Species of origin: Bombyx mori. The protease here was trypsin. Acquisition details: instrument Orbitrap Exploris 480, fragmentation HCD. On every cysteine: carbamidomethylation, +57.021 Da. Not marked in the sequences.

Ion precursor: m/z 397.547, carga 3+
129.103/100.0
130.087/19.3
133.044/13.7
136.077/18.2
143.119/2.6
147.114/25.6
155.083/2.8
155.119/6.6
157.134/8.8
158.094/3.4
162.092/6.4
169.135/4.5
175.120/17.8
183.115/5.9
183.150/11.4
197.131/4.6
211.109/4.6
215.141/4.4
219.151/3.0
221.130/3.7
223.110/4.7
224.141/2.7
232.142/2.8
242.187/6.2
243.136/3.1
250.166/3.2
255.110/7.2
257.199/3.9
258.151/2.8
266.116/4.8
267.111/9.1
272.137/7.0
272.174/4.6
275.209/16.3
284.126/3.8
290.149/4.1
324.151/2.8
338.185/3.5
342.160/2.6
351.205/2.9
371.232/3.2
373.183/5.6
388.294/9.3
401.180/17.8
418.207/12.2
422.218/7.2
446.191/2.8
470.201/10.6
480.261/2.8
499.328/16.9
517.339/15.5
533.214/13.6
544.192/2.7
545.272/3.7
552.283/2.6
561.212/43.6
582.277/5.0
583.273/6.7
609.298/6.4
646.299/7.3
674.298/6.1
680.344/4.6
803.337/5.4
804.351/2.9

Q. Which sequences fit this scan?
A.
1. DRECIELKK, probability 0.99

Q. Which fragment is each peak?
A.
- y1-H2O, 129.103
- y1-NH3, 130.087
- Imm-C(cam), 133.044
- y1, 147.114
- y4-H2O++, 250.166
- b2-NH3, 255.110
- y2-H2O, 257.199
- b2, 272.137
- y2, 275.209
- internal ELK, 371.232
- a3, 373.183
- y3, 388.294
- b3, 401.180
- y4-H2O, 499.328
- y4, 517.339
- a4, 533.214
- b4, 561.212
- a5, 646.299
- b5, 674.298
- b6, 803.337

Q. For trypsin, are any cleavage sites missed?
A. Count: 2. Location: after R2 and K8.

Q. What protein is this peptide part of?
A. EGF-like domain-containing protein (692651, A0A8R2R6E2), residues 1502 to 1510 (not unique: other genes encoding it, 1).

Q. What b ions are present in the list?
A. b2, b3, b4, b5 and b6.